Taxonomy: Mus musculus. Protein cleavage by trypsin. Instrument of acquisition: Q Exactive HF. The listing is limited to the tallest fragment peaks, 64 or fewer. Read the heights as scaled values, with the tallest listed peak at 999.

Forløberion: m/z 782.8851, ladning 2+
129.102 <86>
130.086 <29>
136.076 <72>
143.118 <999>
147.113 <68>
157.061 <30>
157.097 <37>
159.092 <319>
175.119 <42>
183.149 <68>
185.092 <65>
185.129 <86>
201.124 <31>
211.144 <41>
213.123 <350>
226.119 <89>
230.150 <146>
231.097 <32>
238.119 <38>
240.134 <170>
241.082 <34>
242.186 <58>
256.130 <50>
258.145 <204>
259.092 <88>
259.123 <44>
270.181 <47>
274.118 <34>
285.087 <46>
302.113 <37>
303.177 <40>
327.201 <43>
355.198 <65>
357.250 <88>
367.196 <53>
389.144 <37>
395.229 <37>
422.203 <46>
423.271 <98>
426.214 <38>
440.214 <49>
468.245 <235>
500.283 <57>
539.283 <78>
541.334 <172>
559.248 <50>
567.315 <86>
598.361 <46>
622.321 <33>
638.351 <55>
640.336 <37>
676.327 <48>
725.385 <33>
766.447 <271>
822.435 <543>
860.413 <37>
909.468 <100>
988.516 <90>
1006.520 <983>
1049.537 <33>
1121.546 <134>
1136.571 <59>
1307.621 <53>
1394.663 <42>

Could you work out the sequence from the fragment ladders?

Precursor: m/z 782.8851; charge: 2+; neutral mass: 1563.756 Da.

Take water plus a proton (19.018) as the start and read the y series from the C-terminus:
y1 147.113: +128.095 = K
y3 367.196: +220.083 = tentatively G + Y, order unknown
y4 468.245: +101.049 = T
y5 567.315: +99.070 = V
y6 638.351: +71.036 = A
y7 725.385: +87.034 = S
y8 822.435: +97.050 = P
y9 909.468: +87.033 = S
y10 1006.520: +97.052 = P
y11 1121.546: +115.026 = D
y12 1307.621: +186.075 = W
y13 1394.663: +87.042 = S
Step from the final y ion to the whole peptide (MH+): 170.10 = L/I with the terminal +57.02

b fragments, read from the N-terminus, starting with one proton (1.007):
b2 258.145: +257.138 = tentatively E + K, or R + T, order unknown
b4 559.248: +301.103 = tentatively D + W, order unknown

Combined: [+57.0215]-LSWDPSPSAVT<220.083>K. These steps give only the mass of each gap. L is written for L/I.

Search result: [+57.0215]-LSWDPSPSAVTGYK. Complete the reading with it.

- GY: calculated 220.085, observed 220.083
Peptide mass: 1563.757 Da (calculated).

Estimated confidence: strong
Marked peaks:
y1-H2O	129.102
y1-NH3	130.086
imm(Y)	136.076
a1	143.118
y1	147.113
PS-CO internal	157.097
imm(W)	159.092
PS internal	185.092
VT internal	201.124
a2	230.150
PSA-H2O internal	238.119
b2-H2O	240.134
PSA internal	256.130
b2	258.145
SW internal	274.118
WD internal	302.113
PSAV internal	355.198
y3	367.196
SWD internal	389.144
b3-H2O	426.214
PSPSA internal	440.214
y4	468.245
PSPSAV internal	539.283
b4	559.248
y5	567.315
y6	638.351
y7	725.385
y8	822.435
y9	909.468
y10-H2O	988.516
y10	1006.520
y11	1121.546
y12	1307.621
y13	1394.663